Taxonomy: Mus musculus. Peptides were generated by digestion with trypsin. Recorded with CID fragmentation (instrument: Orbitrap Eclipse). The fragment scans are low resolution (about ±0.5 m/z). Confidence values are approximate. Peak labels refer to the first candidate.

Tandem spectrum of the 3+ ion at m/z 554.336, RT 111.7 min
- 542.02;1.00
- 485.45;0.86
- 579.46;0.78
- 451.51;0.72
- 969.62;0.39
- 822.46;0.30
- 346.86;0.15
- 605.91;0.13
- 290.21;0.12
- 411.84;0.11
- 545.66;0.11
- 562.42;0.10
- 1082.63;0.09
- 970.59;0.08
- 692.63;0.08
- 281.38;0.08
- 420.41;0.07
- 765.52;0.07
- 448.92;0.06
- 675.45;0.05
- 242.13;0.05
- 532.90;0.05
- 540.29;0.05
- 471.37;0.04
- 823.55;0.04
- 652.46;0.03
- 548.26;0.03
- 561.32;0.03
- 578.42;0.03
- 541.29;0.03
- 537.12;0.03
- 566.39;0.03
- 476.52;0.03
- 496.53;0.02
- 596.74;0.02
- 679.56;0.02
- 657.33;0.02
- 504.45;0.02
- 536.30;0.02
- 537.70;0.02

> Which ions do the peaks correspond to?
451.51: y1, 579.46: y2, 290.21: y2++, 692.63: y3, 346.86: y3++, 420.41: y4++, 448.92: y5++, 652.46: b3, 765.52: b4, 822.46: b5, 411.84: b5++, 969.62: b6, 485.45: b6++, 1082.63: b7, 542.02: b7++, 605.91: b8++, 562.42: y2-NH3, 675.45: y3-NH3, 476.52: b6-H2O++, 532.90: b7-H2O++, 823.55: b5 isotope, 970.59: b6 isotope

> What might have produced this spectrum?
(tmtpro)-AFELGFLQK(tmtpro) (prob. 99%)

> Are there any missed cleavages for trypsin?
It has none.